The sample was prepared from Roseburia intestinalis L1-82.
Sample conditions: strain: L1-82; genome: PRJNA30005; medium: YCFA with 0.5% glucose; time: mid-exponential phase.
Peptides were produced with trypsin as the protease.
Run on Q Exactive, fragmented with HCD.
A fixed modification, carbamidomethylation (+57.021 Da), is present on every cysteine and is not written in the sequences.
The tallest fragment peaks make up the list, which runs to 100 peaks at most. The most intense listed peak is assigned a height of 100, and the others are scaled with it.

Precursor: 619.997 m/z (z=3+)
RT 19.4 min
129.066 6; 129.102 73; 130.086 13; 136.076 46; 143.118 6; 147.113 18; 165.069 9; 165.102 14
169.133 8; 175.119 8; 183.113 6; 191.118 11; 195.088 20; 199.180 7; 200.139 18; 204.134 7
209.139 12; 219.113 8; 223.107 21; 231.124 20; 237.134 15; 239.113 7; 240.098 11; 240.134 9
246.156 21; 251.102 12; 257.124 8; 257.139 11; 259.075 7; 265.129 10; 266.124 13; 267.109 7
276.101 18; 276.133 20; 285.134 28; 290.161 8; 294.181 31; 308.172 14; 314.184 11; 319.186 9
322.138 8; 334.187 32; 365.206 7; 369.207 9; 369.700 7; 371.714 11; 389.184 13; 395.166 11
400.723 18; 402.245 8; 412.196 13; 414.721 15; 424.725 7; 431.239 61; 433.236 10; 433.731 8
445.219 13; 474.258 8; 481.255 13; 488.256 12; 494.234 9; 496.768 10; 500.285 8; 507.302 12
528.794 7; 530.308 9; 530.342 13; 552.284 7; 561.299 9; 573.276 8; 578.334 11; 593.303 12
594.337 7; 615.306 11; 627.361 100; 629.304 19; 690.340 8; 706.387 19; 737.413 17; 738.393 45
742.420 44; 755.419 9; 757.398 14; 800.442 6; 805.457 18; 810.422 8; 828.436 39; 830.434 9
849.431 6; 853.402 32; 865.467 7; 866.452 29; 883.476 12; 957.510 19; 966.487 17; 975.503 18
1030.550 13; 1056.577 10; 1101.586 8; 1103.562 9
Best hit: AKHGISYAFQQPVHFK (confidence 99%)
Mods: none
Monoisotopic mass: 1856.9686 Da
Bonds covered: 12 of 15
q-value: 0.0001
Protein match: Lipopolysaccharide export system ATP-binding protein LptB (lptB_1, C7GG34)
Protein positions: 77-92
Measured neutral mass: 1856.969 Da
Order taken from the database: A1-K2, H3-I5
Identified fragments: y5 = 627.36; y1-H2O = 129.10; y3 = 431.24; Y immonium = 136.08; y6-NH3 = 738.39; b8 = 828.44; int. PVH = 334.19; y2 = 294.18; y7-NH3 = 866.45; b2 = 200.14; y1 = 147.11; b9 = 975.50; b8^2 = 414.72; int. HGI = 308.17; b7 = 757.40; int. PVHF = 481.26; y1-NH3 = 130.09; y8 = 1030.55; b9^2 = 488.26; b5 = 507.30; y7 = 883.48; y5^2 = 314.18; y6 = 755.42; y4 = 530.31; b3-H2O = 319.19; b10 = 1103.56; y7-NH3^2 = 433.73; y9 = 1101.59; b8-H2O = 810.42; int. SYA = 322.14; y6-NH3^2 = 369.70; b10^2 = 552.28; b6 = 594.34; b2-NH3 = 183.11; a8 = 800.44